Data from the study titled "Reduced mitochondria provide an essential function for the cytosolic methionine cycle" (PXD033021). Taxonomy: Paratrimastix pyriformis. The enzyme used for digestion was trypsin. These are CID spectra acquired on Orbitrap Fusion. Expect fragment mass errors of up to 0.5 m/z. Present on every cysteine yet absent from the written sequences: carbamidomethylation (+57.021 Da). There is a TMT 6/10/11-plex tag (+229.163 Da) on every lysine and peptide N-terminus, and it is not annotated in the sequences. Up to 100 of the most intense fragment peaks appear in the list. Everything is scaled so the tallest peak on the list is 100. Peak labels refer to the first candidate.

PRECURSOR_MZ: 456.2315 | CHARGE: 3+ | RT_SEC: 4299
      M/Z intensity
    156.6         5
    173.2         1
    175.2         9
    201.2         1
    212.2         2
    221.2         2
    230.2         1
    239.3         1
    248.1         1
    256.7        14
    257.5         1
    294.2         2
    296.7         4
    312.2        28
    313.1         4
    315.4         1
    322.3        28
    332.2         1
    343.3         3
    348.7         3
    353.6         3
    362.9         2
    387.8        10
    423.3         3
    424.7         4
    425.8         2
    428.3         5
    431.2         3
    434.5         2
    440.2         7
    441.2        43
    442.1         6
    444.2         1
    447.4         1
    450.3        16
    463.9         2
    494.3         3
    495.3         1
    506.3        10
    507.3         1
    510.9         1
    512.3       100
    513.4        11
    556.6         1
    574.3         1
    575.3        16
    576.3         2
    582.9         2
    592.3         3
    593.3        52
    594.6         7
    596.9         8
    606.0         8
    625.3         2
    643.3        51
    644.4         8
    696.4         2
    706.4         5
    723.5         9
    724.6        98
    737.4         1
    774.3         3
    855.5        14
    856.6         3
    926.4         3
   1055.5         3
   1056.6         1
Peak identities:
156.6 y2^2+
175.2 y1
256.7 y4^2+
312.2 y2
322.3 y5^2+
343.3 b1
362.9 b4^2+
387.8 y6^2+
423.3 y3-18
428.3 b5^2+
431.2 y7^2+
441.2 y3
442.1 y3 isotope
450.3 precursor-18^3+
494.3 y4-18
506.3 b2
507.3 b2 isotope
512.3 y4
513.4 y4 isotope
575.3 b3-18
576.3 b3-18 isotope
593.3 b3
596.9 b8^2+
643.3 y5
644.4 y5 isotope
706.4 b4-18
724.6 b4
774.3 y6
855.5 b5
856.6 b5 isotope
926.4 b6
1055.5 b7
1056.6 b7 isotope
First choice: LYSMMAEHR
Est. probability: 99%
Modified residues: only the fixed ones | Formula: C56[13C]4H96N15[15N]O16S2 | Theoretical neutral mass: 1365.6736 Da | Explained intensity: 87% | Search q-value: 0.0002 | Order not shown by the fragments: none